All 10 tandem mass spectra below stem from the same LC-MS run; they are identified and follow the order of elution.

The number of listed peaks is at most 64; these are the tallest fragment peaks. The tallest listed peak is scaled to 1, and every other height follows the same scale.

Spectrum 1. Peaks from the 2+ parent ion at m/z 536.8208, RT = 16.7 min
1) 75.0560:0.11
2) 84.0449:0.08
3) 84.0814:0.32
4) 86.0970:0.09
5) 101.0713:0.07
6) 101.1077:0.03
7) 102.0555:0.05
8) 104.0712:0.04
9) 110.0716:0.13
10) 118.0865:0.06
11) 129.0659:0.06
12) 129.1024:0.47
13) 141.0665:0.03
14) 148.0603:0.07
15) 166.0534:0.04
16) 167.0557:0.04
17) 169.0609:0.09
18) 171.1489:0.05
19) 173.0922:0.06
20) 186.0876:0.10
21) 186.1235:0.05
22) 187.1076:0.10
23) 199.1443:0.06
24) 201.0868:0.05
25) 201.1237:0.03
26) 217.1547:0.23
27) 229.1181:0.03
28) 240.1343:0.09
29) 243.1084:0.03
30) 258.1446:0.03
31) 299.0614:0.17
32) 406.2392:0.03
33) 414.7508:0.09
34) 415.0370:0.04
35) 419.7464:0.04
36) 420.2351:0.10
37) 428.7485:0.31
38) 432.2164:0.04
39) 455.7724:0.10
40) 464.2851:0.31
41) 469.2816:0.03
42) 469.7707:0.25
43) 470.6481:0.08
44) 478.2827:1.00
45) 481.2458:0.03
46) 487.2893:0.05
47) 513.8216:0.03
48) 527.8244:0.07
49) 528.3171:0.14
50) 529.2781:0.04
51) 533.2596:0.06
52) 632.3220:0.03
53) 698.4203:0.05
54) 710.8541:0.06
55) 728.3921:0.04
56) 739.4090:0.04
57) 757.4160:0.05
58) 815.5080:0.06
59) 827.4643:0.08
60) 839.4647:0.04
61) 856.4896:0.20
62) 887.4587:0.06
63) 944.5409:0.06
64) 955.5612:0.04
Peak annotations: 118.0865 = y1, 217.1547 = y2, 944.5409 = y8, 258.1446 = b2, 757.4160 = b6, 856.4896 = b7, 428.7485 = b7++, 955.5612 = b8, 478.2827 = b8++, 199.1443 = y2-H2O, 240.1343 = b2-H2O, 739.4090 = b6-H2O, 839.4647 = b7-NH3, 419.7464 = b7-H2O++, 420.2351 = b7-NH3++, 469.2816 = b8-H2O++, 469.7707 = b8-NH3++, 101.1077 = a1, 201.1237 = int EV-CO, 229.1181 = int EV, 84.0449 = imm. E-H2O, 84.0814 = imm. K-NH3, 102.0555 = imm. E
Sequence: KEKNKEVVV [99%]

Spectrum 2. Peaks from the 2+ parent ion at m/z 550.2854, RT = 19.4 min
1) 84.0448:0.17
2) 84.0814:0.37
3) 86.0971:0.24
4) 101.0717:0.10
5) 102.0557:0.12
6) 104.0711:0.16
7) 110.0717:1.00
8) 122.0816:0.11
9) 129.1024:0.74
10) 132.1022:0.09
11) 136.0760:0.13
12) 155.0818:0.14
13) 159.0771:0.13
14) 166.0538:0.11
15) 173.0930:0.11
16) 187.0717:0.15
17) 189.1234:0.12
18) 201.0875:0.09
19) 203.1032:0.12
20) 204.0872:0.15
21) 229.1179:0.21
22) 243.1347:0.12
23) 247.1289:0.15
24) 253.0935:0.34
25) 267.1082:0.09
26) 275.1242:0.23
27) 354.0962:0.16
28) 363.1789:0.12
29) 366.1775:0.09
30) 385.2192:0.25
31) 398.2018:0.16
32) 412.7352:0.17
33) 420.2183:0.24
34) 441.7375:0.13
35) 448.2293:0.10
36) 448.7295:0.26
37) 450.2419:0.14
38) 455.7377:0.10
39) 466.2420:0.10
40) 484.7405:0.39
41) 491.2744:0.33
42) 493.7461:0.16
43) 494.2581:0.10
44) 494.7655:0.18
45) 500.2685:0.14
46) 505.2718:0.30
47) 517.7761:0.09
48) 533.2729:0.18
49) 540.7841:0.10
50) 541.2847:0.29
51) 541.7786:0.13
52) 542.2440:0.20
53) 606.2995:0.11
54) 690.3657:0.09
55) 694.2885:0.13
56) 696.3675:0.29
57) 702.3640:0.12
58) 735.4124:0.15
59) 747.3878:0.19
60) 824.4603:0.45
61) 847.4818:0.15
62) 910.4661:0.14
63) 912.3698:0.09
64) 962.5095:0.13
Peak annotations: 132.1022 = y1, 398.2018 = y3, 606.2995 = y5, 847.4818 = y7, 962.5095 = y8, 253.0935 = b2, 366.1775 = b3, 702.3640 = b6, 420.2183 = b7++, 484.7405 = b8++, 243.1347 = y2-H2O, 541.2847 = precursor-H2O++, 541.7786 = precursor-NH3++, 84.0448 = imm. E-H2O, 84.0814 = imm. K-NH3, 86.0971 = imm. L/I, 102.0557 = imm. E, 110.0717 = imm. H
Sequence: HDLKHAHEL [99%]

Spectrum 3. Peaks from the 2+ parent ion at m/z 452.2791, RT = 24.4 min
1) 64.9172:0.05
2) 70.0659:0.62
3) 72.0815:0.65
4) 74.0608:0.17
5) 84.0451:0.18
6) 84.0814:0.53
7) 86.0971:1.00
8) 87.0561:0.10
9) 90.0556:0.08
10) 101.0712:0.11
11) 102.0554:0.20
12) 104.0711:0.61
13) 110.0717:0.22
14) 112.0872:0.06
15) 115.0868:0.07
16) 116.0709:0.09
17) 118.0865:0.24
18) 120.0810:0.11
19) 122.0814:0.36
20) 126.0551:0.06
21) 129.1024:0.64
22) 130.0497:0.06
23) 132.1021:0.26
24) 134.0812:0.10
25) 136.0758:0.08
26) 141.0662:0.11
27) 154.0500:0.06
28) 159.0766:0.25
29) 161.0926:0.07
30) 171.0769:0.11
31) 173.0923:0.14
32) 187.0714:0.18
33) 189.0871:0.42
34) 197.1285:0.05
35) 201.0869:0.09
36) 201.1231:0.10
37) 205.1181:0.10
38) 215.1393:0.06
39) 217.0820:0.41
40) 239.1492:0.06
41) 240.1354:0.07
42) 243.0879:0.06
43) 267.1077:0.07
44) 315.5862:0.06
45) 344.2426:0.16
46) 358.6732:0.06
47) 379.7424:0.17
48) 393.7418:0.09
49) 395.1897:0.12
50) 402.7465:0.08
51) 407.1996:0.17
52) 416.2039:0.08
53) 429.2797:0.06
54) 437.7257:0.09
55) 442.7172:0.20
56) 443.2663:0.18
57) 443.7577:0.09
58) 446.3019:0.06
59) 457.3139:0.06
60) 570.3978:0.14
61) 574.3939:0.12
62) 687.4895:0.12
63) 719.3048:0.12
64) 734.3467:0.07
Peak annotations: 118.0865 = y1, 446.3019 = y4, 574.3939 = y5, 344.2426 = y6++, 217.0820 = b2, 393.7418 = b7++, 215.1393 = y4-NH3++, 189.0871 = a2, 457.3139 = int KKTV, 72.0815 = imm. V, 74.0608 = imm. T, 84.0451 = imm. E-H2O, 84.0814 = imm. K-NH3, 86.0971 = imm. L/I, 102.0554 = imm. E
Sequence: SEIKKTVV [98%]

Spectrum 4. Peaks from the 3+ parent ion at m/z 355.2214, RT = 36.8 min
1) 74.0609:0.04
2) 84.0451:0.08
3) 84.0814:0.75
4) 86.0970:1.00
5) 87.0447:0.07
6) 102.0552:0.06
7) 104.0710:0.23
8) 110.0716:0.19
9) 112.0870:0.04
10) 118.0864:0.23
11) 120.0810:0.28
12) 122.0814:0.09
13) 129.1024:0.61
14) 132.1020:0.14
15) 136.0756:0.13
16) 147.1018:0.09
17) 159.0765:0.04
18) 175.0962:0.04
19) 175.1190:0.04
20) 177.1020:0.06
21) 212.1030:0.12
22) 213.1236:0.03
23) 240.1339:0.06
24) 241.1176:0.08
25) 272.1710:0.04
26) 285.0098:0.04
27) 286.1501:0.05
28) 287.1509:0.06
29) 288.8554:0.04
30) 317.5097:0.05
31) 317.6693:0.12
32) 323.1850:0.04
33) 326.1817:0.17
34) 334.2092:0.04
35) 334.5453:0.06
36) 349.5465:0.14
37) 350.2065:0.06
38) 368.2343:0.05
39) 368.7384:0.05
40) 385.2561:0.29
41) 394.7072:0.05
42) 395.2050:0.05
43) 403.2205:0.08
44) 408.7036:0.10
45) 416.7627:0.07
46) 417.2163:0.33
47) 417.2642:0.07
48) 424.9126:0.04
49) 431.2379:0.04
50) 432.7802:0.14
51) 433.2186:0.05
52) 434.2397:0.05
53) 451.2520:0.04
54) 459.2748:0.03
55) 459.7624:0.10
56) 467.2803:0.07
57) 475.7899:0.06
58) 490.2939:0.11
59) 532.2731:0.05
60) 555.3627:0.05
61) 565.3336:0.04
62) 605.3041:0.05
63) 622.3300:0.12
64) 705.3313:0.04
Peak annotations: 132.1020 = y1, 565.3336 = y5, 490.2939 = y4-H2O, 459.2748 = y8-H2O++, 459.7624 = y8-NH3++, 240.1339 = b2-H2O, 241.1176 = b2-NH3, 349.5465 = precursor-NH3+++, 434.2397 = int GFKT, 74.0609 = imm. T, 84.0451 = imm. E-H2O, 84.0814 = imm. K-NH3, 86.0970 = imm. L/I, 102.0552 = imm. E, 120.0810 = imm. F
Sequence: KELKGFKTI [90%]

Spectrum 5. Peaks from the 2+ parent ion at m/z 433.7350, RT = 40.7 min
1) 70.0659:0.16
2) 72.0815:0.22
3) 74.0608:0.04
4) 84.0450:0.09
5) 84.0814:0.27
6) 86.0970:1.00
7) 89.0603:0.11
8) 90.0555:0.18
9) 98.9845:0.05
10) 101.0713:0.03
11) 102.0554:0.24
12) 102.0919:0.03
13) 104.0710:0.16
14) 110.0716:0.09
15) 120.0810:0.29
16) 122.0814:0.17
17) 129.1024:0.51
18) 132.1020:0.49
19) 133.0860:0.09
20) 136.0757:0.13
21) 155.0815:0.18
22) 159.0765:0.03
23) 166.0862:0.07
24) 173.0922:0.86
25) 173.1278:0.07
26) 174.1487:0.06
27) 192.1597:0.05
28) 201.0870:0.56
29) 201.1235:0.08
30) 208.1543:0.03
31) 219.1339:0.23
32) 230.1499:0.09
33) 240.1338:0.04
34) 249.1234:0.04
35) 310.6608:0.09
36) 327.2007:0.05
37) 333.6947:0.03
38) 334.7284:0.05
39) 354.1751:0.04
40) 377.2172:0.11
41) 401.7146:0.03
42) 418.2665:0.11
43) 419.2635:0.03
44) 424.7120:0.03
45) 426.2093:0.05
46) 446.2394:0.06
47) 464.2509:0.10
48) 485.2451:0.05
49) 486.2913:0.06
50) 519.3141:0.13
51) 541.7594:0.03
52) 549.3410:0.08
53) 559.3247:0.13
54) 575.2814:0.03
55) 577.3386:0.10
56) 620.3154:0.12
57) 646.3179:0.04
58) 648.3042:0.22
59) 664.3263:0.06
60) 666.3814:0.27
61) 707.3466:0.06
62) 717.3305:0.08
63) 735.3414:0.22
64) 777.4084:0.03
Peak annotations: 90.0555 = y1, 418.2665 = y4, 519.3141 = y5, 666.3814 = y6, 333.6947 = y6++, 201.0870 = b2, 664.3263 = b6, 777.4084 = b7, 201.1235 = y4-NH3++, 646.3179 = b6-H2O, 173.0922 = a2, 377.2172 = int FTK, 464.2509 = int FTKS, 74.0608 = imm. T, 84.0450 = imm. E-H2O, 84.0814 = imm. K-NH3, 86.0970 = imm. L/I, 102.0554 = imm. E, 120.0810 = imm. F
Sequence: AEFTKSIA [99%]

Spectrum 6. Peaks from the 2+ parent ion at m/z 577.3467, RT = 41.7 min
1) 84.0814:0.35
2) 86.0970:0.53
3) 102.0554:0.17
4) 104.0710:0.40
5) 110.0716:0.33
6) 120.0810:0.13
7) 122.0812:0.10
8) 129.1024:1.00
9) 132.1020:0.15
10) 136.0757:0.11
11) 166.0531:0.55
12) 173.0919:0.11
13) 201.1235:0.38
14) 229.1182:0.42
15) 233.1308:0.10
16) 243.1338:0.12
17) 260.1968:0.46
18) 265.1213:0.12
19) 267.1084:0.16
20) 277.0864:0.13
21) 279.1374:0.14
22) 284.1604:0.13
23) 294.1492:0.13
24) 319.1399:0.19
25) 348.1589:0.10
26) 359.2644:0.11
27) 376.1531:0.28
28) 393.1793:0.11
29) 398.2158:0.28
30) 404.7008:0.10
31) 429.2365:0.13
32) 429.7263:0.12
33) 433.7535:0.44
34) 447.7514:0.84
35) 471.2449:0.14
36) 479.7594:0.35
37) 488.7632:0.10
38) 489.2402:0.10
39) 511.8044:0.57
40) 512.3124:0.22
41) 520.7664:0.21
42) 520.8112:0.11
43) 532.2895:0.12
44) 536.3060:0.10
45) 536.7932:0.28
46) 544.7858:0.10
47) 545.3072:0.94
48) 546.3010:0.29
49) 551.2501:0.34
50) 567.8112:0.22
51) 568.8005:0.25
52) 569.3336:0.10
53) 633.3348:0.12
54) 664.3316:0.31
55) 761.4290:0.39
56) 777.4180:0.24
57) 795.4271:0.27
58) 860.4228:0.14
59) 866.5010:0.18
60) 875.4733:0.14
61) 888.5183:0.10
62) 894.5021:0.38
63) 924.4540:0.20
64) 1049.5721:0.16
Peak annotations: 132.1020 = y1, 260.1968 = y2, 359.2644 = y3, 795.4271 = b6, 398.2158 = b6++, 894.5021 = b7, 447.7514 = b7++, 511.8044 = b8++, 777.4180 = b6-H2O, 866.5010 = a7, 84.0814 = imm. K-NH3, 86.0970 = imm. L/I, 102.0554 = imm. E, 110.0716 = imm. H, 120.0810 = imm. F
Sequence: REKFPHVKL [90%]
Probable co-eluting peptide: REVFTKNM(ox)L, 2+, precursor 577.31. Ions: 279.1374 = y2, 393.1793 = y3, 532.2895 = b4, 633.3348 = b5, 761.4290 = b6, 875.4733 = b7

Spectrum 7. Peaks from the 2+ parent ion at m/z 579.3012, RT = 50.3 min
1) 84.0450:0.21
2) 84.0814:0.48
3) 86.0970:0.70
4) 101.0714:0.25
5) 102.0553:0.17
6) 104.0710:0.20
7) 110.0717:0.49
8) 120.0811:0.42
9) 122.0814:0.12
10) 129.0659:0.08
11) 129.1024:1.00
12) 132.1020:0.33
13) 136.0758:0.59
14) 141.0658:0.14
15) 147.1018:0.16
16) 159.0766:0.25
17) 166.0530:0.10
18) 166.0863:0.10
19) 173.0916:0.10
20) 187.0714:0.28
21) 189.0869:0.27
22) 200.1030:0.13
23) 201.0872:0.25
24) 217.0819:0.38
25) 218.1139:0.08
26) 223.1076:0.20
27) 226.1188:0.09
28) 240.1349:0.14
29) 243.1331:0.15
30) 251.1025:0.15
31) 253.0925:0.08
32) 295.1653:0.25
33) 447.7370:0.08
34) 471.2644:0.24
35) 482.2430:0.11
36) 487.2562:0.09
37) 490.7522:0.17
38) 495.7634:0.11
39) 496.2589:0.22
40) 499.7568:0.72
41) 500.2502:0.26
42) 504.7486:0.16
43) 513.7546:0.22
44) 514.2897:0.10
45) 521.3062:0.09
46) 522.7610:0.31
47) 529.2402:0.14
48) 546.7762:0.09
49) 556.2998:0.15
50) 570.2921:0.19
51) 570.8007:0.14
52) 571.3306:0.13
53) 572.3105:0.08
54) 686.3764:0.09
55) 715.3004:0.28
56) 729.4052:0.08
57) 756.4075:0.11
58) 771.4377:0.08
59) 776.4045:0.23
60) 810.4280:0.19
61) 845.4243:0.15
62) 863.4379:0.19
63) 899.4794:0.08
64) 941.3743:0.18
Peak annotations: 132.1020 = y1, 295.1653 = y2, 471.2644 = y8++, 217.0819 = b2, 572.3105 = b5, 776.4045 = b7, 863.4379 = b8, 513.7546 = b9++, 845.4243 = b8-H2O, 504.7486 = b9-H2O++, 189.0869 = a2, 570.2921 = precursor-H2O++, 84.0450 = imm. E-H2O, 84.0814 = imm. K-NH3, 86.0970 = imm. L/I, 102.0553 = imm. E, 120.0811 = imm. F, 136.0758 = imm. Y
Sequence: SEARKGFSYL [99%]

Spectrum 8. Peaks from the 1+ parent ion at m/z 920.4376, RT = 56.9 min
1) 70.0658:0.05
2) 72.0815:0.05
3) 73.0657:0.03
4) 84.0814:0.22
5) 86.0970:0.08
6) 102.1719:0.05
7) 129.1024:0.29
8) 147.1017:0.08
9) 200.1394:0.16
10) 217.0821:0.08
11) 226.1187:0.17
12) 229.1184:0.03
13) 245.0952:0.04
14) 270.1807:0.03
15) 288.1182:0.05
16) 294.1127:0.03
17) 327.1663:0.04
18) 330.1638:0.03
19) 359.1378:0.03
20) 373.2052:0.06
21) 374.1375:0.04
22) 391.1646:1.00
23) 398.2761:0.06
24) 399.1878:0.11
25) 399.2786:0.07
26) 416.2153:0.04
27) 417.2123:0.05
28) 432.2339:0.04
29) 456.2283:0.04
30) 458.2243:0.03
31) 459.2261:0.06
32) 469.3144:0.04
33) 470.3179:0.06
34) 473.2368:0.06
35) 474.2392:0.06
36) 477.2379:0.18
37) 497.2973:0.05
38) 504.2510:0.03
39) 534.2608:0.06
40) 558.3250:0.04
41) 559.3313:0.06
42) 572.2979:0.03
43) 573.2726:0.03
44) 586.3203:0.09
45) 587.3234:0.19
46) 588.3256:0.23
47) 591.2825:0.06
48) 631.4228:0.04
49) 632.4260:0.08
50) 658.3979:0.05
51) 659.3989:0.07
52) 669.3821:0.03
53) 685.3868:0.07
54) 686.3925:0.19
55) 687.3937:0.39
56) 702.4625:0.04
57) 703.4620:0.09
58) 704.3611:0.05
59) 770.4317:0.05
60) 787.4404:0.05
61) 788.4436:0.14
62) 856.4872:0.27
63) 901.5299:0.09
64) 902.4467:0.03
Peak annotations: 477.2379 = y4, 534.2608 = y5, 704.3611 = y7, 217.0821 = b2, 330.1638 = b3, 591.2825 = b6, 459.2261 = y4-H2O, 573.2726 = b6-H2O, 70.0658 = imm. P, 72.0815 = imm. V, 86.0970 = imm. L/I
Sequence: TDLGGFDPV [90%]; or TDLSIPQM(ox) [5%]
Another sequence also explains some of the peaks.

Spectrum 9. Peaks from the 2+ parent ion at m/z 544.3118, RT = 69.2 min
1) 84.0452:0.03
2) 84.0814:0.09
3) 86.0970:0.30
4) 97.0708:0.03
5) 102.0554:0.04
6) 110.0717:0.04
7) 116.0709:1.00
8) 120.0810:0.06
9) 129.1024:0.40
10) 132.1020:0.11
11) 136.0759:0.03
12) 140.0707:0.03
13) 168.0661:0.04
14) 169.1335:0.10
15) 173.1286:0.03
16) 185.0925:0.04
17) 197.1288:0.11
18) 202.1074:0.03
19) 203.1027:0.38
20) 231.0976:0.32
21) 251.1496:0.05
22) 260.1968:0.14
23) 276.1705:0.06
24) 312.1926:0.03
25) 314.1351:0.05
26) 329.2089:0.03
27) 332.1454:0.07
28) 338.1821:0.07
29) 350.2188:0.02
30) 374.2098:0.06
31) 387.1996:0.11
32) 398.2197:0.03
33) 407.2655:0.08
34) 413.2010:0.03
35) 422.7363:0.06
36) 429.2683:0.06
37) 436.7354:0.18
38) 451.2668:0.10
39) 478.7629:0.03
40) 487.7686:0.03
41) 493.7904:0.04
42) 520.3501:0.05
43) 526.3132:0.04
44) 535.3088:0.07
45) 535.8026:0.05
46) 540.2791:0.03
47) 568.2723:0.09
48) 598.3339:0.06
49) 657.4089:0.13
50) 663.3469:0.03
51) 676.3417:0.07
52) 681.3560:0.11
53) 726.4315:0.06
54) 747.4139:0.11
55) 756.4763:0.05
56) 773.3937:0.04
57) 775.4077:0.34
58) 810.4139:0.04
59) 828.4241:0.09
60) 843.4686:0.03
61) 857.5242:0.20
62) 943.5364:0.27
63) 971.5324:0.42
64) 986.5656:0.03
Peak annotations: 132.1020 = y1, 260.1968 = y2, 407.2655 = y3, 520.3501 = y4, 657.4089 = y5, 329.2089 = y5++, 756.4763 = y6, 857.5242 = y7, 429.2683 = y7++, 986.5656 = y8, 493.7904 = y8++, 231.0976 = b2, 332.1454 = b3, 568.2723 = b5, 681.3560 = b6, 828.4241 = b7, 478.7629 = b8++, 314.1351 = b3-H2O, 413.2010 = b4-H2O, 663.3469 = b6-H2O, 810.4139 = b7-H2O, 203.1027 = a2, 540.2791 = a5, 535.3088 = precursor-H2O++, 535.8026 = precursor-NH3++, 338.1821 = int TVH, 350.2188 = int VHI, 398.2197 = int HIF, 451.2668 = int TVHI, 526.3132 = int HIFK, 84.0452 = imm. E-H2O, 84.0814 = imm. K-NH3, 86.0970 = imm. L/I, 102.0554 = imm. E, 110.0717 = imm. H, 120.0810 = imm. F
Sequence: TETVHIFKL [99%]

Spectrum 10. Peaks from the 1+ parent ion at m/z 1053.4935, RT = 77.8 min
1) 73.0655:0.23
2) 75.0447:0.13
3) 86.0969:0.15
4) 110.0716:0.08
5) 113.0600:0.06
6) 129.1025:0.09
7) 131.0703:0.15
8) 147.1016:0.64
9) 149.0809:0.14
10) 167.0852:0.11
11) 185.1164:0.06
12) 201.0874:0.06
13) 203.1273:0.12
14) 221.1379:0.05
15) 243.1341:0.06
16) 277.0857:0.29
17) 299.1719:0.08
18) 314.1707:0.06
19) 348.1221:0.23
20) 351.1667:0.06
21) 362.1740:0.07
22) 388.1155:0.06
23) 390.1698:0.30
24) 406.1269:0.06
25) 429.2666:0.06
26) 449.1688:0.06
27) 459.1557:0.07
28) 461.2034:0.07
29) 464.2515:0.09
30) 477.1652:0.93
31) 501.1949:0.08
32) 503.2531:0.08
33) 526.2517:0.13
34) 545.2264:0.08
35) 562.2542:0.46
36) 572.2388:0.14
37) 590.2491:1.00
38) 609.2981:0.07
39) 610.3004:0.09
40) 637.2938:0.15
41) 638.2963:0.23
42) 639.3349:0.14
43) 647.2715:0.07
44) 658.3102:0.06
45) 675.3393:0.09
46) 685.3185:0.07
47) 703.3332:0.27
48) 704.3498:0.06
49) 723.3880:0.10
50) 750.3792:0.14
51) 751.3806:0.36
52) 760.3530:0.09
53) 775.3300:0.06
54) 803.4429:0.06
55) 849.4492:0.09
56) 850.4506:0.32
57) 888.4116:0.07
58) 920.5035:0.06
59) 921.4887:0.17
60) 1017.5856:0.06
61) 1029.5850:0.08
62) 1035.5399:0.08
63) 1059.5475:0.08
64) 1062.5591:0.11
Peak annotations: 351.1667 = y3, 464.2515 = y4, 201.0874 = b2, 348.1221 = b3, 477.1652 = b4, 590.2491 = b5, 703.3332 = b6, 760.3530 = b7, 888.4116 = b8, 459.1557 = b4-H2O, 526.2517 = b5-CH4SO, 572.2388 = b5-H2O, 639.3349 = b6-CH4SO, 685.3185 = b6-H2O, 449.1688 = a4, 562.2542 = a5, 675.3393 = a6, 299.1719 = int IGQ, 388.1155 = int EM(ox)E-H2O, 390.1698 = int M(ox)EI, 406.1269 = int EM(ox)E, 503.2531 = int M(ox)EII, 86.0969 = imm. L/I
Sequence: AEM(ox)EIIGQF [99%]

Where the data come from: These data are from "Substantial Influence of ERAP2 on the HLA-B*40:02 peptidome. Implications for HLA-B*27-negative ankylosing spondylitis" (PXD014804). Species: Homo sapiens. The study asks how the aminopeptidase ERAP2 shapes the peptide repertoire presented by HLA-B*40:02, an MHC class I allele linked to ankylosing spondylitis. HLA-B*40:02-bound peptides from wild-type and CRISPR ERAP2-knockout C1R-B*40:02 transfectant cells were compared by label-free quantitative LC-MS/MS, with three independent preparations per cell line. The sample: strain: HMy2.C1R transfected with HLA-B*40:02; material: B lymphoblastoid cells; extract: HLA class I-bound peptides (W6/32 immunoaffinity, acid elution). Prep note: protease digestion skipped. MS instrument: Q Exactive | fragmentation: HCD.